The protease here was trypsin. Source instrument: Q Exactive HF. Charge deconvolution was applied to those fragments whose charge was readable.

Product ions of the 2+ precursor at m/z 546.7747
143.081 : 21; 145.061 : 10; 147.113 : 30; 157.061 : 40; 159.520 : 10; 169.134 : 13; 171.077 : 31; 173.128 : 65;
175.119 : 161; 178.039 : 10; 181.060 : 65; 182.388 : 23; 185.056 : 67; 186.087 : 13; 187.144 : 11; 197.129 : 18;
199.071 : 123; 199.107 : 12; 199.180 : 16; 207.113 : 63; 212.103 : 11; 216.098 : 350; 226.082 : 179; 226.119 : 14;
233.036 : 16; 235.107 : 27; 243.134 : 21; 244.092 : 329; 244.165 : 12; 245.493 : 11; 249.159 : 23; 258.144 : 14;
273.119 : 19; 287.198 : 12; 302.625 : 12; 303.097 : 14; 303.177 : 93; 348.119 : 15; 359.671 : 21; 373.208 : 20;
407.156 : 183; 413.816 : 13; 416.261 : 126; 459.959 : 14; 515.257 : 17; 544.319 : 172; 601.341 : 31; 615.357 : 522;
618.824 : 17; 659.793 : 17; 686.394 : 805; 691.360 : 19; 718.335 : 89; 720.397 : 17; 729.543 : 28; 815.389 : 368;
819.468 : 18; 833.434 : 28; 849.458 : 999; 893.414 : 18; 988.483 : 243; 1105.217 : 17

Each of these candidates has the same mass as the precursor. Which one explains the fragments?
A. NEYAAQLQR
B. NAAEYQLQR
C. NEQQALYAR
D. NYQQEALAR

It is A, NEYAAQLQR. Matching b and y ions: 9 for A, 5 for B, 3 for C and 1 for D.

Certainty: 0.99
What each peak is: 143.08: int AA; 175.12: y1; 207.11: int YA-28; 216.10: a2; 226.08: b2-18; 235.11: int YA; 244.09: b2; 303.18: y2; 407.16: b3; 416.26: y3; 544.32: y4; 615.36: y5; 686.39: y6; 849.46: y7